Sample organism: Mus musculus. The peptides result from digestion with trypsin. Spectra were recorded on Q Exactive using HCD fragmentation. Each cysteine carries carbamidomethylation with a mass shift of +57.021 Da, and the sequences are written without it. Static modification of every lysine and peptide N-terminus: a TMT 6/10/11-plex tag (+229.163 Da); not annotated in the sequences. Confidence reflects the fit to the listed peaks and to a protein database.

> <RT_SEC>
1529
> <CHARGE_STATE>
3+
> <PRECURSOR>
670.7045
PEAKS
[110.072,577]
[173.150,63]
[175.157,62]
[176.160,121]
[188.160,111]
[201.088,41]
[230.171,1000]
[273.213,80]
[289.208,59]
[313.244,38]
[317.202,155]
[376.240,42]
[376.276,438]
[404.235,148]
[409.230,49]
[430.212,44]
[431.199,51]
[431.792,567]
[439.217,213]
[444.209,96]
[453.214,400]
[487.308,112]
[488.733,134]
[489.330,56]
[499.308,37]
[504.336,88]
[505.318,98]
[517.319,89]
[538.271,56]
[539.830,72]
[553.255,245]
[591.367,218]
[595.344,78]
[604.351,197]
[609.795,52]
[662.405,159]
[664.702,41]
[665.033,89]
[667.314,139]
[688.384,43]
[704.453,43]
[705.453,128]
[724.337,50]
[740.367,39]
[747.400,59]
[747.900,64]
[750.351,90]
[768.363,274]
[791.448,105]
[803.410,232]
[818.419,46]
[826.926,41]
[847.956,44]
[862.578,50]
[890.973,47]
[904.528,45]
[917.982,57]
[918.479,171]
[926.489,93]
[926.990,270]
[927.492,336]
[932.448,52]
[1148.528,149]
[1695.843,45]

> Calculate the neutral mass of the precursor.
The calculation (m/z − 1.00728) × 3 returns 2009.092 Da.

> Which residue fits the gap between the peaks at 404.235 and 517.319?
The two peaks differ by 113.084; this matches leucine or isoleucine (L/I), residue mass 113.084.

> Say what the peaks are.
376.28  y1
505.32  y2
862.58  y3
431.79  y3^2+
539.83  y5^2+
604.35  y6^2+
747.40  y9^2+
317.20  b1
404.24  b2
517.32  b3
688.38  b5
803.41  b6
932.45  b7
1148.53  b9
487.31  y2-H2O
595.34  y6-H2O^2+
499.31  b3-H2O
289.21  a1
376.24  a2
664.70  precursor-H2O^3+
665.03  precursor-NH3^3+
230.17  cleaved tag
747.90  y9^2+ isotope

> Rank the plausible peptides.
1. SSLGNDETDKEK, probability 99%

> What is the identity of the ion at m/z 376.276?
The peak at m/z 376.276 is the ion y1, which here means the last residue (K), charge 1+.

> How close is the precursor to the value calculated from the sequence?
A theoretical m/z of 670.7035 puts the error at +1.6 ppm.